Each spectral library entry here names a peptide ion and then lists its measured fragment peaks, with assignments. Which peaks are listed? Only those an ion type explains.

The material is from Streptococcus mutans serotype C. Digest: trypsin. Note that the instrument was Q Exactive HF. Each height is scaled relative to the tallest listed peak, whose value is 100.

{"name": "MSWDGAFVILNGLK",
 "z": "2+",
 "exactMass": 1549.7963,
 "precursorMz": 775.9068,
 "x": [120.081,129.102,147.113,159.091,219.080,246.124,274.118,302.113,431.262,544.343,657.427,756.493,903.570,1031.624,1146.644],
 "rel": [41.82,38.40,9.65,100.00,12.89,11.64,9.09,10.48,10.84,33.84,29.32,27.00,53.37,59.52,48.32],
 "label": ["immonium F","y1-H2O","y1","immonium W","b2","internal SW-CO","internal SW","internal WD","y4","y5","y6","y7","y8","y10","y11"]}
Chance of being right: 0.99

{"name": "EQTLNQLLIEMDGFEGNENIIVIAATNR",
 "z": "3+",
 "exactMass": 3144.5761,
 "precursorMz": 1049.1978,
 "x": [243.108,341.145,390.211,454.225,461.245,532.284,645.367,696.330,744.433,809.410,810.400,827.429,857.517,923.479,940.510,970.597,1084.651,1213.682,1327.716,1384.754,1513.771],
 "rel": [7.28,28.59,18.52,24.18,45.80,90.62,83.15,18.16,100.00,25.51,20.97,12.02,100.00,20.97,8.71,26.81,38.53,8.33,11.02,45.12,28.64],
 "label": ["internal NQ","b3-H2O","y3","b4-H2O","y4","y5","y6","b6-H2O","y7","b7-H2O","b7-NH3","b7","y8","b8-NH3","b8","y9","y10","y11","y12","y13","y14"]}
Chance of being right: 0.99

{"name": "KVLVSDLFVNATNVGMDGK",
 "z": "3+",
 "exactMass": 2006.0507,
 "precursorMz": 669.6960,
 "x": [147.113,204.134,319.160,507.223,606.285,642.384,720.342,727.472,755.469,821.380,874.543,892.420,902.533,989.434,1001.606,1006.467,1105.545],
 "rel": [42.26,34.89,46.97,87.60,42.38,39.99,44.41,10.28,84.38,65.09,20.61,26.25,100.00,30.52,22.97,57.76,10.46],
 "label": ["y1","y2","y3","y5","y6","b6","y7","a7","b7","y8","a8","y9","b8","y10-NH3","b9","y10","y11"]}
Chance of being right: 0.90

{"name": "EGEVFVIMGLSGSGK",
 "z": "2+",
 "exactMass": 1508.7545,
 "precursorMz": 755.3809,
 "x": [120.081,129.102,130.086,147.112,169.061,183.112,187.071,201.123,204.134,219.149,229.118,247.144,286.139,291.165,298.103,302.152,316.113,346.213,348.187,360.227,376.186,387.189,397.171,415.180,435.220,544.241,548.299,562.247,605.324,643.305,718.354,736.365,849.448,948.517,1095.583,1194.649],
 "rel": [53.27,14.33,6.62,12.93,24.57,17.98,20.83,12.95,12.32,13.67,13.45,21.19,14.79,11.72,37.92,6.26,59.38,6.81,28.83,5.94,6.27,9.14,36.04,12.66,48.56,21.25,18.05,13.53,78.08,8.97,6.05,86.62,100.00,60.25,73.88,14.26],
 "label": ["immonium F","y1-H2O","y1-NH3","y1","b2-H2O","internal LS-H2O","b2","internal LS","y2","internal VF-CO","internal EV","internal VF","internal GEV","y3","b3-H2O","internal IMG","b3","internal VFV","y4","internal FVI","internal EVF","a4","b4-H2O","b4","y5","b5-H2O","y6","b5","y7","b6-H2O","y8-H2O","y8","y9","y10","y11","y12"]}
Chance of being right: 0.99